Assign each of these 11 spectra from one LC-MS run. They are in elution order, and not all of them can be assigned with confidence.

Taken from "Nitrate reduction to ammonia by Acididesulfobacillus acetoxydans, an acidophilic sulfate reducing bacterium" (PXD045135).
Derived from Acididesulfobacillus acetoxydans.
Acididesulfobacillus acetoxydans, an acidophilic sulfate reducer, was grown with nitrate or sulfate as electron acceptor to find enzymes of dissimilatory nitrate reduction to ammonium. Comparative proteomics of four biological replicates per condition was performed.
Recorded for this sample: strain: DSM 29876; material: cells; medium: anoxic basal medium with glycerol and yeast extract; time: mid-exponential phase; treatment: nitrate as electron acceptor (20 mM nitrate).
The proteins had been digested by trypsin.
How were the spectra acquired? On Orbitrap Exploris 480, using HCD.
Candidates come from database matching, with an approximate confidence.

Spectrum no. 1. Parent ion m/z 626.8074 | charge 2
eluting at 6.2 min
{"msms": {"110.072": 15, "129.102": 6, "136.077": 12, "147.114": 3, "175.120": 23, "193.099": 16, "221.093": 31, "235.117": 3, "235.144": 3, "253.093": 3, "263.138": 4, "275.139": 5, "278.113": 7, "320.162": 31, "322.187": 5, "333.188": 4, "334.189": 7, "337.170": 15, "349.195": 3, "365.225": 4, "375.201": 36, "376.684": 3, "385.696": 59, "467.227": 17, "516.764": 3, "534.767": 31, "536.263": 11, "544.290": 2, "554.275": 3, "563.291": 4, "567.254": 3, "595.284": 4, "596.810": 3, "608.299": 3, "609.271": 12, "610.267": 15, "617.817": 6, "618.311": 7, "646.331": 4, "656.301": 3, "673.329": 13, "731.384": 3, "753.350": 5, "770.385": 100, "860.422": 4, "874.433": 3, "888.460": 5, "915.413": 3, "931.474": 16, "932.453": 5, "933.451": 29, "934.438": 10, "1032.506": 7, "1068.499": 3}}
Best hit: GYVYPHH(+15.99)HAR
Match probability: 0.35
Competing matches: GYVYPHHH(+15.99)AR 0.35
Peaks accounted for (first sequence): H immonium 110.072; Y immonium 136.077; y1 175.120; a2 193.099; b2 221.093; int YV-CO 235.144; int YV 263.138; b3 320.162; y5++ 337.170; y6++ 385.696; y7++ 467.227; y8++ 516.764; y5-NH3 656.301; y5 673.329; y6-NH3 753.350; y6 770.385; y7 933.451; y8 1032.506

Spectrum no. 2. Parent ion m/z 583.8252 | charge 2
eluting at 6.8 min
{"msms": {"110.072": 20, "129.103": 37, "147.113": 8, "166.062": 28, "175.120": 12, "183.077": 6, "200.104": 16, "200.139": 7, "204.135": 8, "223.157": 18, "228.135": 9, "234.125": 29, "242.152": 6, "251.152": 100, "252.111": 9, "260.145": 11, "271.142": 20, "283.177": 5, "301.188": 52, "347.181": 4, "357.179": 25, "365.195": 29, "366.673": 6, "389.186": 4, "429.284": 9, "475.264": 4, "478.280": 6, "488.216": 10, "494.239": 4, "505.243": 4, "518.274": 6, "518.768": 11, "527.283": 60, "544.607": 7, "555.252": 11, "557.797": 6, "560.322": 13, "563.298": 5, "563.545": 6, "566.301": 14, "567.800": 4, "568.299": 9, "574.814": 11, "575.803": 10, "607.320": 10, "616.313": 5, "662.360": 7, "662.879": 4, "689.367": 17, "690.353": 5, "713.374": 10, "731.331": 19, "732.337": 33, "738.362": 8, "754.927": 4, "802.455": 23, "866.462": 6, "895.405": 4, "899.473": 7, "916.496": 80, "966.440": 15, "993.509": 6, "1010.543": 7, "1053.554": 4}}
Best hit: LHNIEMKPGK
Match probability: 0.99
Competing matches: none close
Peaks accounted for: H immonium 110.072; y1-H2O 129.103; y1 147.113; int NI-CO 200.139; y2 204.135; a2 223.157; int NI 228.135; b2 251.152; int HN 252.111; int MK 260.145; y3-H2O 283.177; y3 301.188; b3-H2O 347.181; int NIE 357.179; b3 365.195; int EMK 389.186; y4 429.284; b4 478.280; int NIEM 488.216; int HNIE 494.239; y9-H2O++ 518.274; y9-NH3++ 518.768; y9++ 527.283; y5 560.322; parent-H2O++ 574.814; b5 607.320; y6 689.367; b6 738.362; y7 802.455; b7 866.462; y8-NH3 899.473; y8 916.496; y9 1053.554

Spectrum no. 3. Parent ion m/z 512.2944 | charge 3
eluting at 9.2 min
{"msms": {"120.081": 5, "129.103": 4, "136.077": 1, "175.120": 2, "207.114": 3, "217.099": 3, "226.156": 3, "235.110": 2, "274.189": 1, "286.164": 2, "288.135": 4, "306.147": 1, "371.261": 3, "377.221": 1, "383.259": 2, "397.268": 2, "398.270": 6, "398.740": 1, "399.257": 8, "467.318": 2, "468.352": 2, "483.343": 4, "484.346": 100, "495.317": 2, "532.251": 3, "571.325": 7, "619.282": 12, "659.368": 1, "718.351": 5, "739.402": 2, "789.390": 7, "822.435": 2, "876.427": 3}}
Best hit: ES(-18.01)IAKVEPKPAEVR
Match probability: 0.15
Competing matches: E(-18.01)SIAKVEPKPAEVR 0.10; ESIAKVE(-18.01)PKPAEVR 0.10
Peaks accounted for (first sequence): y1 175.120; y2 274.189; y5++ 286.164; y7++ 398.740; y5 571.325; b7 739.402

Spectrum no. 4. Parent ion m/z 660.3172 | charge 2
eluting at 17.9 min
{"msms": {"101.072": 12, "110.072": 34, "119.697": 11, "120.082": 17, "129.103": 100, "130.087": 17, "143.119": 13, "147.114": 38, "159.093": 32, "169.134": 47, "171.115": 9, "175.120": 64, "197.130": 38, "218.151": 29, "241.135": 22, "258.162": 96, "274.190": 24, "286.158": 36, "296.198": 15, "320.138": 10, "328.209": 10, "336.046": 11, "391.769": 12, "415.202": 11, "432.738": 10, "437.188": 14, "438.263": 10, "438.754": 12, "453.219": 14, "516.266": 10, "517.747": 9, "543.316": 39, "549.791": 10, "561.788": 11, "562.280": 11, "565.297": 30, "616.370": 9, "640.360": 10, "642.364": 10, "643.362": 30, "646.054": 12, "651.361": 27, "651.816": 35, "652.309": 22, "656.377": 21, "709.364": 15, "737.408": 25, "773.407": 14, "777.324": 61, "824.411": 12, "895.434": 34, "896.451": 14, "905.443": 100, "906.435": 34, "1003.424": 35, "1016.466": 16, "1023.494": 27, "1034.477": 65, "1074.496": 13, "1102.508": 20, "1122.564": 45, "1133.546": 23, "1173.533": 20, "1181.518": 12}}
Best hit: WVEPQDPEVAK plus a sodium ion in place of a proton (+21.982 Da), site not determined
Match probability: 0.90
Competing matches: none close
Peaks accounted for: Q immonium 101.072; y1-H2O 129.103; y1-NH3 130.087; y1 147.114; W immonium 159.093; y2 218.151; a2 258.162; b2 286.158; b3 415.202; y8++ 453.219; y9++ 517.747; y5 543.316; parent-NH3++ 651.816; b6 777.324; y8 905.443; b8 1003.424; y9-H2O 1016.466; y9 1034.477; y10 1133.546; b10 1173.533

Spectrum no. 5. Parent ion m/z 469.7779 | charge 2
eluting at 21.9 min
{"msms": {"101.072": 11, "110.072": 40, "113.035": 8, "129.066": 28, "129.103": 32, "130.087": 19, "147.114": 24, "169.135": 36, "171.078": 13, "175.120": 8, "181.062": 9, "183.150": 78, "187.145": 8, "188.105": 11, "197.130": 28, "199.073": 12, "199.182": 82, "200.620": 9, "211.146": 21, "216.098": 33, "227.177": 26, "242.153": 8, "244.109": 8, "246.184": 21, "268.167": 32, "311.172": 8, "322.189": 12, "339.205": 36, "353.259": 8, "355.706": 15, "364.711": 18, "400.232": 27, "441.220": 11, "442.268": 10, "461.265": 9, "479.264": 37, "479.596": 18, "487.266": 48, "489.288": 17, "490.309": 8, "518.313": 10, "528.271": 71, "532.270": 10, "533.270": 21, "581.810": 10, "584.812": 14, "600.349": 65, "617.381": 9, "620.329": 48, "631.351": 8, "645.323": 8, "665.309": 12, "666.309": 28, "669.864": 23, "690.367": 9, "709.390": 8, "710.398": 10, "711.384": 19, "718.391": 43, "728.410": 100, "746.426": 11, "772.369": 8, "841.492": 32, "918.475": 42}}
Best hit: PLQLSPAGR
Match probability: 0.99
Competing matches: none close
Peaks accounted for: Q immonium 101.072; y1 175.120; a2 183.150; y4++ 200.620; b2 211.146; b3 339.205; y7-H2O++ 355.706; y7++ 364.711; y4 400.232; int LQLS 442.268; parent-NH3++ 461.265; y5 487.266; y6 600.349; y7-H2O 710.398; y7-NH3 711.384; y7 728.410; b8-H2O 746.426; y8 841.492

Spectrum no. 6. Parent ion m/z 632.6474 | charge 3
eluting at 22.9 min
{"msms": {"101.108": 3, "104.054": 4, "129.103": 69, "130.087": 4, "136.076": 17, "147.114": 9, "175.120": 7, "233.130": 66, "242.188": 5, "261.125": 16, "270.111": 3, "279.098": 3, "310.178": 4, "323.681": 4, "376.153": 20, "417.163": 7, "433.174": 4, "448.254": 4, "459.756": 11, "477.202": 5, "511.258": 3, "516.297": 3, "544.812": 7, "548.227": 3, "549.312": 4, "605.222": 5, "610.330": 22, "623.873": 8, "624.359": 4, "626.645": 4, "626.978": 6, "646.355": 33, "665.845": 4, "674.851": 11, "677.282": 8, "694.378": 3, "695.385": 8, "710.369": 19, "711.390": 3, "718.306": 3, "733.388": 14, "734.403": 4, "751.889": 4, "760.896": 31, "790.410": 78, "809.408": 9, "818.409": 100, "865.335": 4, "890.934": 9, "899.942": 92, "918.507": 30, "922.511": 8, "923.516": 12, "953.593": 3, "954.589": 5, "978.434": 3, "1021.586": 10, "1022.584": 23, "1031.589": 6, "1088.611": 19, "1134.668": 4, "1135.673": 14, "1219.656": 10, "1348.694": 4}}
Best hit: PYDTAEMGLKGSPTSVSR
Match probability: 0.99
Competing matches: none close
Peaks accounted for: K immonium 101.108; M immonium 104.054; Y immonium 136.076; y1 175.120; a2 233.130; int LK 242.188; b2 261.125; int YD 279.098; y6++ 323.681; b3 376.153; int DTAE 417.163; int TAEM 433.174; y4 448.254; y9++ 459.756; b4 477.202; y10++ 516.297; y11++ 544.812; y12++ 610.330; parent-H2O+++ 626.645; parent-NH3+++ 626.978; y6 646.355; y13-H2O++ 665.845; y13++ 674.851; b6 677.282; y14++ 710.369; y7 733.388; y15-H2O++ 751.889; y15++ 760.896; y8 790.410; y16-H2O++ 809.408; y16++ 818.409; y17-H2O++ 890.934; y17++ 899.942; y9 918.507; b9 978.434; y10 1031.589; y11 1088.611; y12 1219.656; y13 1348.694

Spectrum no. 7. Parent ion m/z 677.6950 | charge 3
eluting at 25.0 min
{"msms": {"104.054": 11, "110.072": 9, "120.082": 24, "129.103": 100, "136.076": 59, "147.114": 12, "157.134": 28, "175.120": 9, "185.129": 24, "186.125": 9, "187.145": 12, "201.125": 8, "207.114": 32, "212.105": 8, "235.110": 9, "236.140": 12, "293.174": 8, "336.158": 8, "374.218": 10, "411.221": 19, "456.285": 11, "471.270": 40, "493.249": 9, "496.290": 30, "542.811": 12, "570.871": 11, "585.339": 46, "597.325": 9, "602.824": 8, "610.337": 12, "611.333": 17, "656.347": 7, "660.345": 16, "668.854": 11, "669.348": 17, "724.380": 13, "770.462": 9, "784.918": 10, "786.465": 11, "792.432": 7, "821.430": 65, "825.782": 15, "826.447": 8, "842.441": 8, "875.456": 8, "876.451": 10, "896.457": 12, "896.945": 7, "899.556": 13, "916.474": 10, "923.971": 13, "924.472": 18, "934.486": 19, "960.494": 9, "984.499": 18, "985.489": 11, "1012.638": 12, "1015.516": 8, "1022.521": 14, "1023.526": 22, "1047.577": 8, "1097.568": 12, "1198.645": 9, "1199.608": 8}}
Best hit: LAYDIEKTIYPNNPH(+15.99)VK
Match probability: 0.65
Competing matches: LAYDIEKTIYPNNP(+15.99)HVK 0.10
Peaks accounted for (first sequence): H immonium 110.072; y1-H2O 129.103; Y immonium 136.076; y1 147.114; a2 157.134; b2 185.129; y7++ 411.221; y4 496.290; y5 610.337; y6 724.380; y13++ 784.918; y7 821.430; y14++ 842.441; b8-H2O 916.474; y15++ 923.971; y15++ 13C 924.472; b8 934.486; y8 984.499; b9 1047.577; y9 1097.568; y10 1198.645

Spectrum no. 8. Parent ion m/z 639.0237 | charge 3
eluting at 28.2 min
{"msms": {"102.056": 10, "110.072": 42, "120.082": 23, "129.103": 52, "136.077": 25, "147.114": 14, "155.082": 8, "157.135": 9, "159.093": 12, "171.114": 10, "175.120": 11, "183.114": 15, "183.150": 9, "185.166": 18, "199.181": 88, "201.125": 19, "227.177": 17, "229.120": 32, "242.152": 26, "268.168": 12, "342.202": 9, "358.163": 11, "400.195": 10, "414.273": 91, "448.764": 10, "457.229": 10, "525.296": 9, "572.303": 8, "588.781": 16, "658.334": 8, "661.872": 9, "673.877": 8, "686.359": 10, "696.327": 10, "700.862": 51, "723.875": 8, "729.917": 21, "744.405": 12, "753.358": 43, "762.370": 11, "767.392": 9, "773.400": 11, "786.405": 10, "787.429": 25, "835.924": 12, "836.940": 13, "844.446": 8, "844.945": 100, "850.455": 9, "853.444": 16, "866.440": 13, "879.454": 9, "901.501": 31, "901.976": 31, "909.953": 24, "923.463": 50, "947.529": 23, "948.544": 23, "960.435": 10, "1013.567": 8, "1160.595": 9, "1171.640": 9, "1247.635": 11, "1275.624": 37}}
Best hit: LDEVIIFHPLGPEHIGK isolated at M+1
Match probability: 0.40
Competing matches: none close
Peaks accounted for: E immonium 102.056; H immonium 110.072; F immonium 120.082; y1-H2O 129.103; y1 147.114; a2 201.125; b2 229.120; b3 358.163; b4 457.229; y9 947.529

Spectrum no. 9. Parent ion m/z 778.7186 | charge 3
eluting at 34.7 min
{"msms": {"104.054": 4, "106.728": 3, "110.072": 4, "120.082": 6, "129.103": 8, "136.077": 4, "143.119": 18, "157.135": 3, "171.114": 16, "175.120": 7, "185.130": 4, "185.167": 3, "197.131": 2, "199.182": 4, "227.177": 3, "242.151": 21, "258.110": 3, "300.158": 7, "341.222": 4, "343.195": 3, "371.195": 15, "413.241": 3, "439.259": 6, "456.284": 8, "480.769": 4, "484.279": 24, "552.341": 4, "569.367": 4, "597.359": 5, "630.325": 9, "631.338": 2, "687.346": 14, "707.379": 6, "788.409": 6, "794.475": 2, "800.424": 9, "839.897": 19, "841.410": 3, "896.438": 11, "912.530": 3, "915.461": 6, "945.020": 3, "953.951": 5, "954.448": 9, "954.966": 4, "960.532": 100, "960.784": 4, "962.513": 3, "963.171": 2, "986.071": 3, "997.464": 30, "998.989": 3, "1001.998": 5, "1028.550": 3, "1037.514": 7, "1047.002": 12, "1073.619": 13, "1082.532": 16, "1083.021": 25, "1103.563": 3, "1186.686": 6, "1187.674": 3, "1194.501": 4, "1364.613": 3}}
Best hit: AVAVSDIPAEEMALDIGPASAER and a sodium ion in place of a proton (+21.982 Da), position not fixed by the fragments
Match probability: 0.90
Competing matches: none close
Peaks accounted for: M immonium 104.054; a2 143.119; b2 171.114; y1 175.120; b3 242.151; int ALD 300.158; b4 341.222; int ALDI 413.241; y6 630.325; y7 687.346; y8 800.424; y16++ 839.897; y17++ 896.438; y9 915.461; y18++ 953.951; y18++ 13C 954.448; y19++ 997.464; y10 1028.550; y20++ 1047.002

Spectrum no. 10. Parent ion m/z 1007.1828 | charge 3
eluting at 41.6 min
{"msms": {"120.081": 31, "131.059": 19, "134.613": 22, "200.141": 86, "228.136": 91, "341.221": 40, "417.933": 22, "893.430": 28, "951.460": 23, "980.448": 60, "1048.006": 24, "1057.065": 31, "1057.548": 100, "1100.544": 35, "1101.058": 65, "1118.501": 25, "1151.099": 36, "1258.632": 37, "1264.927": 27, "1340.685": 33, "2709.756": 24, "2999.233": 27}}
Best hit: NIIYSEVSPGFLIQ(+0.98)GLGLHPDGESGYAGK
Match probability: 0.45
Competing matches: none close
Peaks accounted for: F immonium 120.081; a2 200.141; b2 228.136; b3 341.221; y10 980.448; y21++ 1057.548; y22++ 1101.058; y25++ 1258.632

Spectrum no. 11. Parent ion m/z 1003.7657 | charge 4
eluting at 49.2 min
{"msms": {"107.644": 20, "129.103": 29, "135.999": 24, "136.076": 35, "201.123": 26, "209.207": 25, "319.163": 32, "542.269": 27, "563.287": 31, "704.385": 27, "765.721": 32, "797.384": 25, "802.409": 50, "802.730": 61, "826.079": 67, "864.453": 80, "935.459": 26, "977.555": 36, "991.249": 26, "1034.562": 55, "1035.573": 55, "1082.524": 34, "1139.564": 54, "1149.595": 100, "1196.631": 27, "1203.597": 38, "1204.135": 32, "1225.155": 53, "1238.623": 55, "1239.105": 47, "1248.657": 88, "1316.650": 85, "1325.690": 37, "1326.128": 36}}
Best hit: LKGYLEYTDLPLVSHDFN(+0.98)GNQASSIVDGLSTIMLGDK
Match probability: 0.60
Competing matches: LKGYLEYTDLPLVSHDFNGN(+0.98)QASSIVDGLSTIMLGDK 0.05
Peaks accounted for (first sequence): y1-H2O 129.103; Y immonium 136.076; int SI 201.123; y3 319.163; b9++ 542.269; y5 563.287; b6 704.385; b21+++ 802.730; y8 864.453; y9 977.555; y10 1034.562; y10 13C 1035.573; b19++ 1082.524; b20++ 1139.564; y11 1149.595; b10 1196.631; b21++ 1203.597; y34+++ 1238.623; b22++ 1239.105; y12 1248.657; b24++ 1326.128